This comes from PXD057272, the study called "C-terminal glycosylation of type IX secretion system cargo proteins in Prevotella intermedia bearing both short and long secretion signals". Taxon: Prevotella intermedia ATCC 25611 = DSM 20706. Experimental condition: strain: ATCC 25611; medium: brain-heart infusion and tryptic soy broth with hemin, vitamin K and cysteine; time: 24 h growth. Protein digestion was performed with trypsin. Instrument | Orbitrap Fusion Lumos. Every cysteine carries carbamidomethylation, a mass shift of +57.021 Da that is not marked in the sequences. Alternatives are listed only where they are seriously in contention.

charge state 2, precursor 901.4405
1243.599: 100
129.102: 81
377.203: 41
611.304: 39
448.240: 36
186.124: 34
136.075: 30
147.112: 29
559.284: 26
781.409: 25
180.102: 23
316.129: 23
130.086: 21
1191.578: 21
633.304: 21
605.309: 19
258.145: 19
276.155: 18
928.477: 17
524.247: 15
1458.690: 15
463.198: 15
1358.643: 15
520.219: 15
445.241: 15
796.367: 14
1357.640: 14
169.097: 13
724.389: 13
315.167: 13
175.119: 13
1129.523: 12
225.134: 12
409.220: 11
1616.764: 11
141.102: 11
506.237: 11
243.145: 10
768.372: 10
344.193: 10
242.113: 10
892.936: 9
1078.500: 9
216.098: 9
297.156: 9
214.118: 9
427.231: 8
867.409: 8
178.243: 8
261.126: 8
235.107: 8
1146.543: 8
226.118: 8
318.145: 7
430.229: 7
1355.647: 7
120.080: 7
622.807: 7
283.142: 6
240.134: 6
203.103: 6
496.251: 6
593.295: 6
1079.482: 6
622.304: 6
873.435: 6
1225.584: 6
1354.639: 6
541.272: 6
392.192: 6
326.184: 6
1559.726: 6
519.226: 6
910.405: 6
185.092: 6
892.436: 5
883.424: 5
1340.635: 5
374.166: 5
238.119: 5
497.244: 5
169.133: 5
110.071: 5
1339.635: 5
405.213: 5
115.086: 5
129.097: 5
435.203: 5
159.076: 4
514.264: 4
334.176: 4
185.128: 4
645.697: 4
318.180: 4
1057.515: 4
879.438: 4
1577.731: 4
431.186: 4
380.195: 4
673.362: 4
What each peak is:
1243.599  y10+
129.102  y1-H2O+
377.203  y3+
611.304  y5+
448.240  y4+
186.124  b2+
136.075  immonium Y
147.112  y1+
559.284  b6+
781.409  y7+
316.129  internal PW[Dioxidation]
130.086  y1-NH3+
1191.578  b11+
633.304  internal PW[Dioxidation]FGL
258.145  y2-H2O+
276.155  y2+
928.477  y8+
1458.690  y12+
463.198  internal PW[Dioxidation]F
1358.643  y11+ isotope
520.219  internal PW[Dioxidation]FG
445.241  b5+
796.367  internal PW[Dioxidation]FGLY
1357.640  y11+
169.097  b2-NH3+
724.389  y6+
1129.523  y9-NH3+
225.134  b3-H2O+
1616.764  y14+
243.145  b3+
344.193  b4+
892.936  precursor-NH3++
1078.500  b10+
216.098  internal TN
427.231  b5-H2O+
235.107  internal YA
1146.543  y9+
226.118  b3-NH3+
430.229  y4-H2O+
1355.647  b12+ isotope
120.080  immonium F
622.807  y10++ isotope
203.103  internal TT
593.295  y5-H2O+
622.304  y10++
1225.584  y10-H2O+
1354.639  b12+
541.272  b6-H2O+
326.184  b4-H2O+
1559.726  y13+
185.092  internal TT-H2O
892.436  precursor-H2O++
1340.635  y11-H2O+ isotope
374.166  internal GTTN
1339.635  y11-H2O+
405.213  internal GLYA
159.076  internal GT
334.176  internal GLY
318.180  internal FGL
Suggested sequence: GKGTTNPW[Dioxidation]FGLYATEK
Probability: 90%
Mods: dioxidation on W8
Monoisotopic mass: 1800.8683 Da
Backbone bonds with an ion: 14 of 15
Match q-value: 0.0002
Source protein: SusC/RagA family protein (CUB97_06180, A0A2M8M9J5)
Location: 534-549